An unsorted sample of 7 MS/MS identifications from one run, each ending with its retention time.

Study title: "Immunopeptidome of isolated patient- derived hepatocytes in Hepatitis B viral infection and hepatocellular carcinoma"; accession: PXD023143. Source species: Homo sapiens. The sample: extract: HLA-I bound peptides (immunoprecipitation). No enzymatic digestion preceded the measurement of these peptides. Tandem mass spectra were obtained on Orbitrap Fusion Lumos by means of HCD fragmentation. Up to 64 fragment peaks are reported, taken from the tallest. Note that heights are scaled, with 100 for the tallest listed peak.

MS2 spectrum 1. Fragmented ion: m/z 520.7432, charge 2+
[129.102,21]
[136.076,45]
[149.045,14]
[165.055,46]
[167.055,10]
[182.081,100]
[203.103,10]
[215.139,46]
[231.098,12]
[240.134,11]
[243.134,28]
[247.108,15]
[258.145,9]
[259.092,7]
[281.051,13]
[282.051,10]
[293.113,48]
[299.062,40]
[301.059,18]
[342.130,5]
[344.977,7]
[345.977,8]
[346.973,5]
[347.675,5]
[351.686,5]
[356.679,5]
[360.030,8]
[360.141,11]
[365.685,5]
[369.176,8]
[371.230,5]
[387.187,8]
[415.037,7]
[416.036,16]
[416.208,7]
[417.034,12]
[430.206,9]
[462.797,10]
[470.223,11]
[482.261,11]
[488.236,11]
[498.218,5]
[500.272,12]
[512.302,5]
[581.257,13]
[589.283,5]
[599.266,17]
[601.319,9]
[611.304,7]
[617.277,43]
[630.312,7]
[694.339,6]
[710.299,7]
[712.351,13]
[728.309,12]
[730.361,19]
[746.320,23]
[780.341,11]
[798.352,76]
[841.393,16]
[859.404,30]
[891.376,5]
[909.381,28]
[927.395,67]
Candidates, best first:
1) IEKETEEY [0.99]
Interpreted peaks:
[129.102,21] unassigned
[136.076,45] immonium Y
[149.045,14] unassigned
[165.055,46] unassigned
[167.055,10] unassigned
[182.081,100] y1
[203.103,10] internal ET-CO
[215.139,46] a2
[231.098,12] internal ET
[240.134,11] internal EK-H2O
[243.134,28] b2
[247.108,15] unassigned
[258.145,9] internal EK
[259.092,7] internal EE
[281.051,13] unassigned
[282.051,10] unassigned
[293.113,48] y2-H2O
[299.062,40] unassigned
[301.059,18] unassigned
[342.130,5] internal ETE-H2O
[344.977,7] unassigned
[345.977,8] unassigned
[346.973,5] unassigned
[347.675,5] unassigned
[351.686,5] unassigned
[356.679,5] b6-H2O^2
[360.030,8] unassigned
[360.141,11] internal ETE
[365.685,5] b6^2
[369.176,8] internal EKE-H2O
[371.230,5] b3
[387.187,8] internal EKE
[415.037,7] unassigned
[416.036,16] unassigned
[416.208,7] unassigned
[417.034,12] unassigned
[430.206,9] b7^2
[462.797,10] unassigned
[470.223,11] unassigned
[482.261,11] b4-H2O
[488.236,11] internal EKET
[498.218,5] unassigned
[500.272,12] b4
[512.302,5] unassigned
[581.257,13] unassigned
[589.283,5] unassigned
[599.266,17] unassigned
[601.319,9] b5
[611.304,7] unassigned
[617.277,43] unassigned
[630.312,7] unassigned
[694.339,6] unassigned
[710.299,7] unassigned
[712.351,13] b6-H2O
[728.309,12] unassigned
[730.361,19] b6
[746.320,23] unassigned
[780.341,11] y6-H2O
[798.352,76] y6
[841.393,16] b7-H2O
[859.404,30] b7
[891.376,5] unassigned
[909.381,28] y7-H2O
[927.395,67] y7
Elution time: 29.8 minutes

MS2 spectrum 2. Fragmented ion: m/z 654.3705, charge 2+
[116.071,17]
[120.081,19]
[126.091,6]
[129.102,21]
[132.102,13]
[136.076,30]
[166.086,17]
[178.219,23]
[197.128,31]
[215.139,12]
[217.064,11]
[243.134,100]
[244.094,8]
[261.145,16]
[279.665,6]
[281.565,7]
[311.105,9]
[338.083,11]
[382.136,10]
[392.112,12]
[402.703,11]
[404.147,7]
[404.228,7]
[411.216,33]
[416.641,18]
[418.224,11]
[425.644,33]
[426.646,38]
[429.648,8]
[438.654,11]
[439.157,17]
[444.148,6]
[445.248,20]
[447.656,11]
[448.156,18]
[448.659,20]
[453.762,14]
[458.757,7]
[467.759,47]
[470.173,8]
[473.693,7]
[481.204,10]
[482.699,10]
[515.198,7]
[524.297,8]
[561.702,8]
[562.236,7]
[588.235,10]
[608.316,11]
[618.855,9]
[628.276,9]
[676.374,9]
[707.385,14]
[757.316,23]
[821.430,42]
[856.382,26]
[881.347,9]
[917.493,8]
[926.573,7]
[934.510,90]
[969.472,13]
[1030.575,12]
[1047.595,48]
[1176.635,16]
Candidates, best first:
1) KHENVVNLIEI [0.99]
Interpreted peaks:
[116.071,17] unassigned
[120.081,19] unassigned
[126.091,6] unassigned
[129.102,21] unassigned
[132.102,13] y1
[136.076,30] unassigned
[166.086,17] unassigned
[178.219,23] unassigned
[197.128,31] unassigned
[215.139,12] unassigned
[217.064,11] unassigned
[243.134,100] y2-H2O
[244.094,8] internal EN
[261.145,16] y2
[279.665,6] unassigned
[281.565,7] unassigned
[311.105,9] unassigned
[338.083,11] unassigned
[382.136,10] unassigned
[392.112,12] unassigned
[402.703,11] b7-NH3^2
[404.147,7] unassigned
[404.228,7] unassigned
[411.216,33] b7^2
[416.641,18] unassigned
[418.224,11] unassigned
[425.644,33] unassigned
[426.646,38] unassigned
[429.648,8] unassigned
[438.654,11] unassigned
[439.157,17] unassigned
[444.148,6] unassigned
[445.248,20] unassigned
[447.656,11] unassigned
[448.156,18] unassigned
[448.659,20] unassigned
[453.762,14] unassigned
[458.757,7] b8-H2O^2
[467.759,47] b8^2
[470.173,8] unassigned
[473.693,7] unassigned
[481.204,10] unassigned
[482.699,10] unassigned
[515.198,7] unassigned
[524.297,8] b9^2
[561.702,8] unassigned
[562.236,7] unassigned
[588.235,10] unassigned
[608.316,11] b5
[618.855,9] unassigned
[628.276,9] unassigned
[676.374,9] unassigned
[707.385,14] b6
[757.316,23] unassigned
[821.430,42] b7
[856.382,26] unassigned
[881.347,9] unassigned
[917.493,8] b8-NH3
[926.573,7] unassigned
[934.510,90] b8
[969.472,13] unassigned
[1030.575,12] b9-NH3
[1047.595,48] b9
[1176.635,16] b10
Elution time: 67.9 minutes

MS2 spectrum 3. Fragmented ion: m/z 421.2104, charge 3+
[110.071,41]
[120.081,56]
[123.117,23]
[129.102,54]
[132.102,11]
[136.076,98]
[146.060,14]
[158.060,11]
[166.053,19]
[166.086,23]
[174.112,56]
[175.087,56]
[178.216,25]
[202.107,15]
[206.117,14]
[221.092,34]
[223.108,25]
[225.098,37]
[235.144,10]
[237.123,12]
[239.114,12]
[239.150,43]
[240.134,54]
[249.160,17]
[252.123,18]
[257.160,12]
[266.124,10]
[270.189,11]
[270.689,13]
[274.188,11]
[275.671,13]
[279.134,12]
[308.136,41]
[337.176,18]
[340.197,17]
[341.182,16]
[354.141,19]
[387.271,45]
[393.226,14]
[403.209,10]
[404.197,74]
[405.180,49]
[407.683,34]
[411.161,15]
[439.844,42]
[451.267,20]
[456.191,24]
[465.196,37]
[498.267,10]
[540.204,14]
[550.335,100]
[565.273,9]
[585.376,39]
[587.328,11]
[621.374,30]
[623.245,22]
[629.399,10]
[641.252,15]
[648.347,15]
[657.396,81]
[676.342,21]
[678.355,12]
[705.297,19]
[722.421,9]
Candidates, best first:
1) SHEGETAYIRV [0.99]
Interpreted peaks:
[110.071,41] immonium H
[120.081,56] unassigned
[123.117,23] unassigned
[129.102,54] unassigned
[132.102,11] unassigned
[136.076,98] immonium Y
[146.060,14] unassigned
[158.060,11] unassigned
[166.053,19] unassigned
[166.086,23] unassigned
[174.112,56] unassigned
[175.087,56] unassigned
[178.216,25] unassigned
[202.107,15] unassigned
[206.117,14] unassigned
[221.092,34] unassigned
[223.108,25] unassigned
[225.098,37] b2
[235.144,10] unassigned
[237.123,12] unassigned
[239.114,12] unassigned
[239.150,43] unassigned
[240.134,54] unassigned
[249.160,17] unassigned
[252.123,18] unassigned
[257.160,12] y2-NH3
[266.124,10] unassigned
[270.189,11] unassigned
[270.689,13] unassigned
[274.188,11] y2
[275.671,13] y4^2
[279.134,12] unassigned
[308.136,41] unassigned
[337.176,18] unassigned
[340.197,17] unassigned
[341.182,16] unassigned
[354.141,19] b3
[387.271,45] y3
[393.226,14] unassigned
[403.209,10] unassigned
[404.197,74] unassigned
[405.180,49] unassigned
[407.683,34] unassigned
[411.161,15] b4
[439.844,42] unassigned
[451.267,20] unassigned
[456.191,24] unassigned
[465.196,37] internal ETAY
[498.267,10] unassigned
[540.204,14] b5
[550.335,100] y4
[565.273,9] unassigned
[585.376,39] unassigned
[587.328,11] unassigned
[621.374,30] y5
[623.245,22] b6-H2O
[629.399,10] unassigned
[641.252,15] b6
[648.347,15] unassigned
[657.396,81] unassigned
[676.342,21] unassigned
[678.355,12] unassigned
[705.297,19] unassigned
[722.421,9] y6
Elution time: 44.8 minutes

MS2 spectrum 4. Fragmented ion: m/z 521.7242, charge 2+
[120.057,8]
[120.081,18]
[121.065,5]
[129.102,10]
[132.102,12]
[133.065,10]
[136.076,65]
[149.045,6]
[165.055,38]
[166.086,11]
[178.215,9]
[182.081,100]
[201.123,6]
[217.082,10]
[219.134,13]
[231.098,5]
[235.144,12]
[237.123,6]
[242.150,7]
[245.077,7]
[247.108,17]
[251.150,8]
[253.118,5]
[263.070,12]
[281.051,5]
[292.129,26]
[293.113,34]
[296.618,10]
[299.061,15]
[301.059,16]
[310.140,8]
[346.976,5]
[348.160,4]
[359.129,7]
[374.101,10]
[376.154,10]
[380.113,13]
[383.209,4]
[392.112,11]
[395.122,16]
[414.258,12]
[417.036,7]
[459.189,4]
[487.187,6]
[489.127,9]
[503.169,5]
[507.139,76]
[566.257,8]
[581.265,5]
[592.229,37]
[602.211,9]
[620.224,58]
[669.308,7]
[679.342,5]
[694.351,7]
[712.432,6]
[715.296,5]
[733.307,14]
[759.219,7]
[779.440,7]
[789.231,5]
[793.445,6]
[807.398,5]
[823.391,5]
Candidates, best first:
1) DEM[Oxidation]DILQY [0.99]
Interpreted peaks:
[120.057,8] unassigned
[120.081,18] unassigned
[121.065,5] unassigned
[129.102,10] unassigned
[132.102,12] unassigned
[133.065,10] unassigned
[136.076,65] immonium Y
[149.045,6] unassigned
[165.055,38] unassigned
[166.086,11] unassigned
[178.215,9] unassigned
[182.081,100] y1
[201.123,6] unassigned
[217.082,10] a2
[219.134,13] unassigned
[231.098,5] unassigned
[235.144,12] unassigned
[237.123,6] unassigned
[242.150,7] internal LQ
[245.077,7] b2
[247.108,17] unassigned
[251.150,8] unassigned
[253.118,5] unassigned
[263.070,12] internal M[Oxidation]D
[281.051,5] unassigned
[292.129,26] y2-H2O
[293.113,34] y2-NH3
[296.618,10] unassigned
[299.061,15] unassigned
[301.059,16] unassigned
[310.140,8] y2
[346.976,5] unassigned
[348.160,4] unassigned
[359.129,7] unassigned
[374.101,10] b3-H2O
[376.154,10] internal M[Oxidation]DI
[380.113,13] unassigned
[383.209,4] unassigned
[392.112,11] b3
[395.122,16] unassigned
[414.258,12] unassigned
[417.036,7] unassigned
[459.189,4] unassigned
[487.187,6] unassigned
[489.127,9] b4-H2O
[503.169,5] unassigned
[507.139,76] b4
[566.257,8] unassigned
[581.265,5] unassigned
[592.229,37] a5
[602.211,9] b5-H2O
[620.224,58] b5
[669.308,7] b6-CH4SO
[679.342,5] unassigned
[694.351,7] unassigned
[712.432,6] unassigned
[715.296,5] b6-H2O
[733.307,14] b6
[759.219,7] unassigned
[779.440,7] unassigned
[789.231,5] unassigned
[793.445,6] unassigned
[807.398,5] unassigned
[823.391,5] unassigned
Elution time: 66.2 minutes

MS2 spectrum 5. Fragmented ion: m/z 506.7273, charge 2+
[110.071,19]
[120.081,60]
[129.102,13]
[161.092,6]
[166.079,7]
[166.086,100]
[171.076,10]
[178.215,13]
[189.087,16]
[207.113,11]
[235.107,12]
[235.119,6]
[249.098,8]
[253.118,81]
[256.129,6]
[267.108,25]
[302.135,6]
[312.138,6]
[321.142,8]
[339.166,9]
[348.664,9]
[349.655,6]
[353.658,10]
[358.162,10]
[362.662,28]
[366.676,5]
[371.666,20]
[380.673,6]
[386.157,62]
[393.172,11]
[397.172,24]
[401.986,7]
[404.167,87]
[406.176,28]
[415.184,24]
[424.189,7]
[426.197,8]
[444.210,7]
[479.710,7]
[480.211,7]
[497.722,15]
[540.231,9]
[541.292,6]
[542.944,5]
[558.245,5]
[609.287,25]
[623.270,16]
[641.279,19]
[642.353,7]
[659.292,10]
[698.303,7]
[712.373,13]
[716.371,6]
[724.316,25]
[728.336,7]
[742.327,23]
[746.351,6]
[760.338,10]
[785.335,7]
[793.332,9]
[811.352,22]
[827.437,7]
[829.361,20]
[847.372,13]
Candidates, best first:
1) EHHPGTTSF [0.99]
Interpreted peaks:
[110.071,19] immonium H
[120.081,60] immonium F
[129.102,13] unassigned
[161.092,6] internal TS-CO
[166.079,7] unassigned
[166.086,100] y1
[171.076,10] internal TS-H2O
[178.215,13] unassigned
[189.087,16] internal TS
[207.113,11] unassigned
[235.107,12] y2-H2O
[235.119,6] internal HP
[249.098,8] b2-H2O
[253.118,81] y2
[256.129,6] internal PGT
[267.108,25] b2
[302.135,6] unassigned
[312.138,6] unassigned
[321.142,8] b6-H2O^2
[339.166,9] unassigned
[348.664,9] unassigned
[349.655,6] unassigned
[353.658,10] unassigned
[358.162,10] unassigned
[362.662,28] unassigned
[366.676,5] unassigned
[371.666,20] b7-H2O^2
[380.673,6] b7^2
[386.157,62] b3-H2O
[393.172,11] unassigned
[397.172,24] unassigned
[401.986,7] unassigned
[404.167,87] b3
[406.176,28] unassigned
[415.184,24] b8-H2O^2
[424.189,7] b8^2
[426.197,8] unassigned
[444.210,7] internal PGTTS
[479.710,7] unassigned
[480.211,7] unassigned
[497.722,15] prec-H2O^2
[540.231,9] b5-H2O
[541.292,6] unassigned
[542.944,5] unassigned
[558.245,5] b5
[609.287,25] y6
[623.270,16] unassigned
[641.279,19] b6-H2O
[642.353,7] unassigned
[659.292,10] b6
[698.303,7] unassigned
[712.373,13] unassigned
[716.371,6] unassigned
[724.316,25] unassigned
[728.336,7] y7-H2O
[742.327,23] b7-H2O
[746.351,6] y7
[760.338,10] b7
[785.335,7] unassigned
[793.332,9] unassigned
[811.352,22] unassigned
[827.437,7] unassigned
[829.361,20] b8-H2O
[847.372,13] b8
Elution time: 27.9 minutes

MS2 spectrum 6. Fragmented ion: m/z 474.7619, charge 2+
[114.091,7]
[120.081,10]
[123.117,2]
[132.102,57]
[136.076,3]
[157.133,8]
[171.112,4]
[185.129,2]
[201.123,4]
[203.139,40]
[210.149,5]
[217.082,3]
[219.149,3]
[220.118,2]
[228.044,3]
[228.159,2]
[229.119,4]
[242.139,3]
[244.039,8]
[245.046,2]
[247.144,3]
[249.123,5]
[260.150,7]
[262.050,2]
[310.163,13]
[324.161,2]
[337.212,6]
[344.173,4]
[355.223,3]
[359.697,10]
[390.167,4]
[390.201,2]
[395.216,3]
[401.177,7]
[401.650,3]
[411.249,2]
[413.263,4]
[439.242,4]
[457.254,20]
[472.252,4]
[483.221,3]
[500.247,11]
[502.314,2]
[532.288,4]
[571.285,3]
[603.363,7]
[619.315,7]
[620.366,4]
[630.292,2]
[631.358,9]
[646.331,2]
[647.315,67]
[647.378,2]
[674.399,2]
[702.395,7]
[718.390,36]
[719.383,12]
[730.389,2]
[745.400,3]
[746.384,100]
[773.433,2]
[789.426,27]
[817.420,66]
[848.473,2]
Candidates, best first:
1) DERVFVAL [0.99]
Interpreted peaks:
[114.091,7] y1-H2O
[120.081,10] immonium F
[123.117,2] unassigned
[132.102,57] y1
[136.076,3] unassigned
[157.133,8] unassigned
[171.112,4] internal VA
[185.129,2] y2-H2O
[201.123,4] unassigned
[203.139,40] y2
[210.149,5] unassigned
[217.082,3] a2
[219.149,3] internal VF-CO
[220.118,2] unassigned
[228.044,3] unassigned
[228.159,2] unassigned
[229.119,4] unassigned
[242.139,3] unassigned
[244.039,8] unassigned
[245.046,2] unassigned
[247.144,3] internal VF
[249.123,5] unassigned
[260.150,7] unassigned
[262.050,2] unassigned
[310.163,13] unassigned
[324.161,2] b5^2
[337.212,6] unassigned
[344.173,4] unassigned
[355.223,3] unassigned
[359.697,10] unassigned
[390.167,4] unassigned
[390.201,2] unassigned
[395.216,3] unassigned
[401.177,7] b3
[401.650,3] unassigned
[411.249,2] unassigned
[413.263,4] unassigned
[439.242,4] unassigned
[457.254,20] unassigned
[472.252,4] a4
[483.221,3] b4-NH3
[500.247,11] b4
[502.314,2] internal RVFV
[532.288,4] internal ERVF
[571.285,3] unassigned
[603.363,7] unassigned
[619.315,7] unassigned
[620.366,4] unassigned
[630.292,2] b5-NH3
[631.358,9] unassigned
[646.331,2] unassigned
[647.315,67] b5
[647.378,2] unassigned
[674.399,2] unassigned
[702.395,7] unassigned
[718.390,36] a6
[719.383,12] unassigned
[730.389,2] unassigned
[745.400,3] unassigned
[746.384,100] b6
[773.433,2] unassigned
[789.426,27] a7
[817.420,66] b7
[848.473,2] unassigned
Elution time: 71.8 minutes

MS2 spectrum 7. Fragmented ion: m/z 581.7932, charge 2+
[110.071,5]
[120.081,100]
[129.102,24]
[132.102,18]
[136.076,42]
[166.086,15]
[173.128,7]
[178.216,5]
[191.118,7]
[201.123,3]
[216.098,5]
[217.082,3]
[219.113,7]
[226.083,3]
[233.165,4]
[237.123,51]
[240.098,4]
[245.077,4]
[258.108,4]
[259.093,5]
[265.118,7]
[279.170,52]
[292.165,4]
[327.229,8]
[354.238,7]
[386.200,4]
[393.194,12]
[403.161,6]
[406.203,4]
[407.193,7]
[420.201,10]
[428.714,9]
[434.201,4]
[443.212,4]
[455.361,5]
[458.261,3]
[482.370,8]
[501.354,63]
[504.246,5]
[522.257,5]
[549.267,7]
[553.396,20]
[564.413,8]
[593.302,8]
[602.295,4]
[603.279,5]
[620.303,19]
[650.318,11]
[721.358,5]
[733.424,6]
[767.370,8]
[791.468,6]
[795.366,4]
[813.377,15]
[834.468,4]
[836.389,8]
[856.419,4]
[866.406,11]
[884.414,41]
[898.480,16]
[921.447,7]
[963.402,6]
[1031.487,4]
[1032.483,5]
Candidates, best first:
1) TYKEQYAFL [0.99]
Interpreted peaks:
[110.071,5] unassigned
[120.081,100] immonium F
[129.102,24] unassigned
[132.102,18] y1
[136.076,42] immonium Y
[166.086,15] unassigned
[173.128,7] unassigned
[178.216,5] unassigned
[191.118,7] internal AF-CO
[201.123,3] unassigned
[216.098,5] unassigned
[217.082,3] unassigned
[219.113,7] internal AF
[226.083,3] unassigned
[233.165,4] unassigned
[237.123,51] a2
[240.098,4] internal EQ-H2O
[245.077,4] unassigned
[258.108,4] internal EQ
[259.093,5] unassigned
[265.118,7] b2
[279.170,52] y2
[292.165,4] internal YK
[327.229,8] unassigned
[354.238,7] unassigned
[386.200,4] unassigned
[393.194,12] unassigned
[403.161,6] unassigned
[406.203,4] unassigned
[407.193,7] b6^2
[420.201,10] unassigned
[428.714,9] unassigned
[434.201,4] b7-NH3^2
[443.212,4] unassigned
[455.361,5] unassigned
[458.261,3] unassigned
[482.370,8] unassigned
[501.354,63] unassigned
[504.246,5] b4-H2O
[522.257,5] b4
[549.267,7] internal YKEQ
[553.396,20] unassigned
[564.413,8] unassigned
[593.302,8] unassigned
[602.295,4] unassigned
[603.279,5] unassigned
[620.303,19] unassigned
[650.318,11] b5
[721.358,5] unassigned
[733.424,6] unassigned
[767.370,8] unassigned
[791.468,6] unassigned
[795.366,4] b6-H2O
[813.377,15] b6
[834.468,4] unassigned
[836.389,8] unassigned
[856.419,4] a7
[866.406,11] b7-H2O
[884.414,41] b7
[898.480,16] unassigned
[921.447,7] unassigned
[963.402,6] unassigned
[1031.487,4] b8
[1032.483,5] b8 M+1
Elution time: 65.5 minutes